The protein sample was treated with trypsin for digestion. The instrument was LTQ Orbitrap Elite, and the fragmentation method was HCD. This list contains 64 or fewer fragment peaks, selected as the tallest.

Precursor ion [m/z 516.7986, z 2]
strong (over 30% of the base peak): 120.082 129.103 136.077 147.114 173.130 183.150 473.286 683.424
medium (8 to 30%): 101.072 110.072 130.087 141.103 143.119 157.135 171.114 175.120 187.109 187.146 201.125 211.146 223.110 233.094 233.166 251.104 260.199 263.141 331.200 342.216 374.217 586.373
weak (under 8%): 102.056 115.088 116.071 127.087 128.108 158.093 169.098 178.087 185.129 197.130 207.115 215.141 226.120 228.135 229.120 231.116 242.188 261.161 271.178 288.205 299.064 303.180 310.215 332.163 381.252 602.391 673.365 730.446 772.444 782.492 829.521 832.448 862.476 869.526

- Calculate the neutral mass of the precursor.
  By the relation M = (m/z − 1.00728) × 2, M is 1031.583 Da.

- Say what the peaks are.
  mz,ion
175.120,y1
303.180,y3
374.217,y4
473.286,y5
586.373,y6
683.424,y7
342.216,y7^2+
782.492,y8
869.526,y9
251.104,b2
158.093,y1-NH3
233.094,b2-H2O
332.163,b3-H2O
223.110,a2
310.215,internal-VPI
381.252,internal-PIVA
136.077,immonium Y

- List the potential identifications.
  * YSVPIVAAGR 99%